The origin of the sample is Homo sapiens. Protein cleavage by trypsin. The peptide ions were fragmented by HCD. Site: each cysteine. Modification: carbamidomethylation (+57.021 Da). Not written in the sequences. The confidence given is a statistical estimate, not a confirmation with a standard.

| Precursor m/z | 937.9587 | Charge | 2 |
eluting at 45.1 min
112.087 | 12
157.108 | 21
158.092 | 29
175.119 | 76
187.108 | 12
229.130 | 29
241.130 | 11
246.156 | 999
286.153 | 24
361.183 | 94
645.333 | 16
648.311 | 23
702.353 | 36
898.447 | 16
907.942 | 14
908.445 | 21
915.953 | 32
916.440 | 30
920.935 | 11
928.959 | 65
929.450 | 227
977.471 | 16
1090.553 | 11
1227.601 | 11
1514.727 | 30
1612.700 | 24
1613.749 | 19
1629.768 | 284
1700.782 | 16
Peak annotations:
  175.12 y(1) +R
  246.16 y(2) +A
  361.18 y(3) +D
  977.47 y(8)
  1090.55 y(9) +L
  1227.60 y(10) +H
  286.15 b(2) +RE
  648.31 b(5) +TFN
  898.45 b(7) +HL
  1514.73 b(12)
  1629.77 b(13) +D
  157.11 y(1)-H2O
  158.09 y(1)-NH3
  229.13 y(2)-NH3
  928.96 prec-H2O 2+
  929.45 prec-NH3 2+
  112.09 imm R-NH3
Likeliest peptide: RETFNHLTSWLEDAR [99%]
Modified residues: none | Formula: C82H123N25O26 | Calculated monoisotopic mass: 1873.9071 Da | From protein: Ras-related protein Rab-2B (RAB2B, Q8WUD1) | Location: 91-105 | Protein's organism: Homo sapiens